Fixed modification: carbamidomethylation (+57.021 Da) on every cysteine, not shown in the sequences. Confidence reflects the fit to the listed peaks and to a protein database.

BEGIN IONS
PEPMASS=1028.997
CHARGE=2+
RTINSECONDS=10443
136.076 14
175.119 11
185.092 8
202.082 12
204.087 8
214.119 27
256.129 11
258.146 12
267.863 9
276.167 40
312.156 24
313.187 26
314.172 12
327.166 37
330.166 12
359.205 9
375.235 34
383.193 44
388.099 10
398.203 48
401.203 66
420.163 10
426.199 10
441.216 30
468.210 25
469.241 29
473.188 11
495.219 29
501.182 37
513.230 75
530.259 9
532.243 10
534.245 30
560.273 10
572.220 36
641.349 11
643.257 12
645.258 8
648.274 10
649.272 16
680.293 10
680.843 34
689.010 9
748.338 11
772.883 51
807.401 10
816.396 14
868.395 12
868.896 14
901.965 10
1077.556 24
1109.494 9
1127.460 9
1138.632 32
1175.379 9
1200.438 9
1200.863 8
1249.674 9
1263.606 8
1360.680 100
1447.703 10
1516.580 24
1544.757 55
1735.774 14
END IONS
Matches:
* [Gln->pyro-Glu]-QSLNSPSPGETEMDLLVTR (prob. 99%)
Chemical formula: C86H141N23O33S
Monoisotopic mass: 2055.9783 Da
Share of listed intensity explained: 45%
Precursor neutral mass: 2055.979 Da
Ions assigned:
mz,ion
175.119,y1 +R
276.167,y2 +T
375.235,y3 +V
1077.556,y9
1263.606,y11 +GE
1360.680,y12 +P
680.843,y12^2+
1447.703,y13 +S
1544.757,y14 +P
772.883,y14^2+
816.396,y15^2+ +S
312.156,b3 +[Gln->pyro-Glu]-QSL
426.199,b4 +N
513.230,b5 +S
807.401,y15-H2O^2+
495.219,b5-H2O
680.293,b7-NH3
398.203,a4
468.210,PSPGE internal
645.258,PGETEM internal

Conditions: The material is from Homo sapiens. The sample: material: cells; strain: 143B.TK- and its rho0 derivative (mixed); method: SILAC labelling, Q Exactive; silac mix: rho0 cells versus parental 143B.TK- cells. Proteins were subjected to digestion with trypsin. Fragmentation = HCD.